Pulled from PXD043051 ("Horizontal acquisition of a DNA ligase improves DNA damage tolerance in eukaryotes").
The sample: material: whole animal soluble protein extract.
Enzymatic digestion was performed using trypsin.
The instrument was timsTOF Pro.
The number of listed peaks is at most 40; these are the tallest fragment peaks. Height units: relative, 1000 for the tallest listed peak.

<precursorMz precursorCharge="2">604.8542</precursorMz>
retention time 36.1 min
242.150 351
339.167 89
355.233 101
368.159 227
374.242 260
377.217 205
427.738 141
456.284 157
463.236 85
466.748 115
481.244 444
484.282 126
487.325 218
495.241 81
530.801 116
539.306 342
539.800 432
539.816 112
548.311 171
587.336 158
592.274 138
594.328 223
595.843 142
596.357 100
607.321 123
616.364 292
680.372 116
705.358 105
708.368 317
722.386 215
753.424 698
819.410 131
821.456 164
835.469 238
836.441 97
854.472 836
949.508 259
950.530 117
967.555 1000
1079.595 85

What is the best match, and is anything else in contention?
IQLTHEINLK - 0.99

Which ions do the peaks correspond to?
967.555 y8 | 854.472 y7 | 753.424 y6 | 481.244 int LTHE | 539.800 y9-NH3^2 | 242.150 b2 | 539.306 y9-H2O^2 | 616.364 y5 | 374.242 y3 | 949.508 b8 | 835.469 b7 | 368.159 int THE | 487.325 y4 | 722.386 b6 | 377.217 y6^2 | 548.311 y9^2 | 456.284 b4 | 595.843 prec-H2O^2 | 427.738 y7^2 | 484.282 y8^2 | 950.530 y8-NH3 | 466.748 b8-NH3^2 | 705.358 b6-NH3 | 355.233 b3

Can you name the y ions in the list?
y3, y4, y5, y6, y7, y8 and y9.

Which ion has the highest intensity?
m/z 967.555: y8, the last 8 residues (LTHEINLK), charge 1+.

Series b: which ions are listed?
b2, b3, b4, b6, b7 and b8.